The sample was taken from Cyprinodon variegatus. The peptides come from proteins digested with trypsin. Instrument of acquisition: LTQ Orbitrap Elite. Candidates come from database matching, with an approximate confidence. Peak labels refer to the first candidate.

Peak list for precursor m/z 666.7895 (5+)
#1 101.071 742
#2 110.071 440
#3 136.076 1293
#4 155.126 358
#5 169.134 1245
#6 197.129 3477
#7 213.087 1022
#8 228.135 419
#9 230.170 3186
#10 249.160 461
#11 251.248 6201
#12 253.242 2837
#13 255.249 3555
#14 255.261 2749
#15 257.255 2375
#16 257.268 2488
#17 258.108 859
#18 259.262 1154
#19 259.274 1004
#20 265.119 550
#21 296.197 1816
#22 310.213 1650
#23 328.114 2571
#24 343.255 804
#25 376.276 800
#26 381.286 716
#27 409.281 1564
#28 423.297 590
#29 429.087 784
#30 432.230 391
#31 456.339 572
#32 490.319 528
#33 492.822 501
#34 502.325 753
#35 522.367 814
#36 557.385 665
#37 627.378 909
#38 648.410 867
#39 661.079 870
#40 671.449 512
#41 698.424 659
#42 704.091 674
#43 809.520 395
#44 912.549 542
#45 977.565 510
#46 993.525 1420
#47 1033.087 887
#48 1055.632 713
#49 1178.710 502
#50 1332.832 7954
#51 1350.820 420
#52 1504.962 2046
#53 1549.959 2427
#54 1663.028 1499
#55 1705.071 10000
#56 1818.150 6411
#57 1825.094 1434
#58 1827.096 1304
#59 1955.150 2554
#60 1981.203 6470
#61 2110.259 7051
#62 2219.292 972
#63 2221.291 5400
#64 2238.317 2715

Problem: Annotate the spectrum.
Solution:
376.276 y1+
490.319 y2+
627.378 y3+
492.822 y4++
671.449 y5++
1504.962 y6+
502.325 y6+++
809.520 y7++
1705.071 y8+
1818.150 y9+
1981.203 y10+
661.079 y10+++
2110.259 y11+
1055.632 y11++
704.091 y11+++
2238.317 y12+
197.129 b2+
296.197 b3+
409.281 b4+
522.367 b5+
993.525 b10+
2221.291 y12-NH3+
648.410 b7-H2O+
169.134 a2+
381.286 a4+
213.087 PD internal
228.135 VQ internal
258.108 QE internal
310.213 PVI internal
328.114 PDD internal
423.297 PVIL internal
101.071 immonium Q
110.071 immonium H
136.076 immonium Y
230.170 whole tag

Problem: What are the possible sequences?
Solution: VPVILGSPDDVQEYISIYK(+229.16)K(+229.16)HNK(+229.16) (99%)

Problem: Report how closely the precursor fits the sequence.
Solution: Referenced to the computed m/z of 666.7873, the error is +3.2 ppm.

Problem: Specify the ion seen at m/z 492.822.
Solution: m/z: 492.822 | Ion: y4++ | Description: the last 4 residues (KHNK), charge 2+

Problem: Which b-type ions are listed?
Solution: b2, b3, b4, b5 and b10.